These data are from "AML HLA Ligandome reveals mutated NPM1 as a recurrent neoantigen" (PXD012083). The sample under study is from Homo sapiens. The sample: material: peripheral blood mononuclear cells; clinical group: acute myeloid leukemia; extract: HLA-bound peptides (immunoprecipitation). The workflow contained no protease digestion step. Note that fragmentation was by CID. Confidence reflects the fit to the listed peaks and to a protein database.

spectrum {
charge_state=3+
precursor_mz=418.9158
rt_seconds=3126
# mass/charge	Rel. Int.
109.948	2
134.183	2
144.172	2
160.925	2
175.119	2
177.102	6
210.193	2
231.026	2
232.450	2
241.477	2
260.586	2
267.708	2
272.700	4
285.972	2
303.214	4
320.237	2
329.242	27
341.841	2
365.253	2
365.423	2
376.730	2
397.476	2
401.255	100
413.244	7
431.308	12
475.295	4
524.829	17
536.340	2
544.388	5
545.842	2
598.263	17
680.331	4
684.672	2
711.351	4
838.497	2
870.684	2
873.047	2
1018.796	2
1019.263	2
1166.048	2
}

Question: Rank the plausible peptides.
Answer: RYYDILKKR (very strong, 99%)

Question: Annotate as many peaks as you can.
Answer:
175.119 → y1
303.214 → y2
431.308 → y3
544.388 → y4
272.700 → y4 2+
329.242 → y5 2+
598.263 → b4
711.351 → b5
413.244 → prec-NH3 3+